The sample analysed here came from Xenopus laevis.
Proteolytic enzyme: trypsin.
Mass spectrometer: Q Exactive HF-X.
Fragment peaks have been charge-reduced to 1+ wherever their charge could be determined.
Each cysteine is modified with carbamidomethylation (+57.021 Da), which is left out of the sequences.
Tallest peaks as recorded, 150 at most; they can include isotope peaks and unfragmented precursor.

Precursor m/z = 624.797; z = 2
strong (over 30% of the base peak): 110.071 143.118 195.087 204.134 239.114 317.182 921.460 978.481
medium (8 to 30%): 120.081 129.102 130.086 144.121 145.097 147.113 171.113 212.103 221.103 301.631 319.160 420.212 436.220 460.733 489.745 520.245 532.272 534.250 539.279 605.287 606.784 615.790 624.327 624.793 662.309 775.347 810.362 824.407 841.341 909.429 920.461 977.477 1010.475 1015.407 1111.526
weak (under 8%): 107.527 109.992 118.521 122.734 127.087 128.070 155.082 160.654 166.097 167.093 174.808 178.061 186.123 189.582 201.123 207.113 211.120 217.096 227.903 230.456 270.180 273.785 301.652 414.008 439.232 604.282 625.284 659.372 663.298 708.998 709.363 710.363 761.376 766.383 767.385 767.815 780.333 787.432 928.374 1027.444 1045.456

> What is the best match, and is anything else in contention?
HTTVFENTDGK
Assignment confidence: 0.99

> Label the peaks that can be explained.
imm H: 110.071
imm F: 120.081
y1-H2O: 129.102
y1-NH3: 130.086
y1: 147.113
y2-H2O: 186.123
y2: 204.134
a2: 211.120
b2-H2O: 221.103
b2: 239.114
y3: 319.160
y4: 420.212
b4: 439.232
y5: 534.250
p-H2O²⁺: 615.790
p²⁺: 624.793
y6: 663.298
y7: 810.362
y8: 909.429
y9: 1010.475
b9-H2O: 1027.444
b9: 1045.456
y10: 1111.526